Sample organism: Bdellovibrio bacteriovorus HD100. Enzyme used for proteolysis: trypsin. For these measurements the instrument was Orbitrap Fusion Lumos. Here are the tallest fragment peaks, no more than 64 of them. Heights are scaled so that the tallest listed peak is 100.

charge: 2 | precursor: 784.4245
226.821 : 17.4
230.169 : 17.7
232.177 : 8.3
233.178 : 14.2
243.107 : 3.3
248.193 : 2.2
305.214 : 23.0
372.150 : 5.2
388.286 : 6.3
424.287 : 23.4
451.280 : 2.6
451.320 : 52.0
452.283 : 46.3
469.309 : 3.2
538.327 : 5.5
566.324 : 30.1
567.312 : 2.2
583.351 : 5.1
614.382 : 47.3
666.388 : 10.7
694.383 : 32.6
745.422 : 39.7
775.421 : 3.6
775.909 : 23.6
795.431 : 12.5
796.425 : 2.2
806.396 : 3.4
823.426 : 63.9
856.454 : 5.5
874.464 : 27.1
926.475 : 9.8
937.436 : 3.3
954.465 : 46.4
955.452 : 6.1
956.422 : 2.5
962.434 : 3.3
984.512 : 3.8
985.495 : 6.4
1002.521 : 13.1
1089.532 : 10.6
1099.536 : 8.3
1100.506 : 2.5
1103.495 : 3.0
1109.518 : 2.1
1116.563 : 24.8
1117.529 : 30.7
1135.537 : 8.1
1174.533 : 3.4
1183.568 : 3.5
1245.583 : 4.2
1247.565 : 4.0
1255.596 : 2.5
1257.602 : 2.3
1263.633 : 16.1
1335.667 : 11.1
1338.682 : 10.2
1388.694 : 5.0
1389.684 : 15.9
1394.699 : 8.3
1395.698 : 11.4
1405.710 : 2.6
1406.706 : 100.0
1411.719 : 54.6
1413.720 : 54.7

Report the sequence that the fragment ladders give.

Given a precursor m/z of 784.4245 and a charge of 2+, the neutral mass equals 1566.834 Da.

y ladder, starting at 19.018 for water plus a proton, read from the C-terminus:
y1 451.320: +432.302 = K(+304.21)
y2 614.382: +163.062 = Y
y3 745.422: +131.040 = M
y4 874.464: +129.042 = E
y5 1002.521: +128.057 = Q
y6 1116.563: +114.042 = N
Gap from the last y ion to MH+: 451.28 = F with the terminal +304.21

Start at 1.007 (a proton) and follow the b series from the N-terminus:
b1 452.283: +451.276 = F with the terminal +304.21
b2 566.324: +114.041 = N
b3 694.383: +128.059 = Q
b4 823.426: +129.043 = E
b5 954.465: +131.039 = M
b6 1117.529: +163.064 = Y
Spacing between the final b ion and MH+ minus water: 432.30 = K(+304.21)

(+304.21)-FNQEMYK(+304.21) is the matched peptide, and its calculated mass is 1566.836 Da.

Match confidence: 99%
Fragment annotation:
243.107,internal NQ
305.214,cleaved tag
372.150,internal NQE
424.287,a1
451.320,y1
452.283,b1
538.327,a2
566.324,b2
614.382,y2
666.388,a3
694.383,b3
745.422,y3
775.421,prec-18^2
775.909,prec-17^2
795.431,a4
806.396,b4-17
823.426,b4
856.454,y4-18
874.464,y4
926.475,a5
937.436,b5-17
954.465,b5
984.512,y5-18
985.495,y5-17
1002.521,y5
1089.532,a6
1100.506,b6-17
1116.563,y6
1117.529,b6